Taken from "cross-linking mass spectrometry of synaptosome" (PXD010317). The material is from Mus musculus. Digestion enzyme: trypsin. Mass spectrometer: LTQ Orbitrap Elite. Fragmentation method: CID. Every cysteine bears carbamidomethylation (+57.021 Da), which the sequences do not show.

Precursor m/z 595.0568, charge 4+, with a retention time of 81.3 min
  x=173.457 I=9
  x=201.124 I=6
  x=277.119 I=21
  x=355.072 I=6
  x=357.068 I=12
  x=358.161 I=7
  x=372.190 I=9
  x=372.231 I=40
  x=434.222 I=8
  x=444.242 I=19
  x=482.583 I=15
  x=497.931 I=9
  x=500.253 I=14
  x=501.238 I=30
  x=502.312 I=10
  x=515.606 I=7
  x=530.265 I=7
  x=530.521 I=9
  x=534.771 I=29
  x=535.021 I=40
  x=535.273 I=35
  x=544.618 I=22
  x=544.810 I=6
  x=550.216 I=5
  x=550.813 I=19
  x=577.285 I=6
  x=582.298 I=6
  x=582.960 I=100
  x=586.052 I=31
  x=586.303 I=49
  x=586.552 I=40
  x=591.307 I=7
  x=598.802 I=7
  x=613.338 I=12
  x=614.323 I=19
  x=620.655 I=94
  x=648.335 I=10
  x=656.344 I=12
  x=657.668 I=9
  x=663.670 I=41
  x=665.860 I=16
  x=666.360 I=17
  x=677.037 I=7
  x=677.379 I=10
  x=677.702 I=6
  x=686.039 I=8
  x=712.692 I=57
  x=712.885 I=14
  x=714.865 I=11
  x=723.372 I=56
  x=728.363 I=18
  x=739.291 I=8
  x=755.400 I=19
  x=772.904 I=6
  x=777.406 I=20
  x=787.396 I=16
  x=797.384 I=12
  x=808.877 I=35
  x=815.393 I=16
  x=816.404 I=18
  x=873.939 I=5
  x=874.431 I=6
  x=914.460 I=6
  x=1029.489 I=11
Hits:
* QLFEIDSVDTEGKGDIQQARK	99%
Mods: none; Molecular formula: C101H165N29O37; Source protein: BAG family molecular chaperone regulator 5 (Bag5, Q8CI32); Protein positions: 49-69; Measured neutral mass: 2376.198 Da; Order not shown by the fragments: Q1-L2, T10-E11, G12-D15, Q18-K21
Ion assignments:
internal-FE 277.12
internal-EID 358.16
b3-NH3 372.19
y6++ 372.23
y12+++ 444.24
y13+++ 482.58
b4-H2O 500.25
b4-NH3 501.24
y4 502.31
y14+++ 515.61
y19++++ 534.77
y19++++ M+1 535.02
y19++++ M+2 535.27
y15+++ 544.62
y10++ 550.81
y16+++ 582.96
b5-H2O 613.34
b5-NH3 614.32
y17+++ 620.66
y18+++ 663.67
y12++ 665.86
y12++ M+1 666.36
y19+++ 712.69
y13-NH3++ 714.87
y13++ 723.37
b6-H2O 728.36
y14++ 772.90
b15-H2O++ 808.88
b7-H2O 815.39
y16++ 873.94
b16++ 874.43
b8-H2O 914.46
b9-H2O 1029.49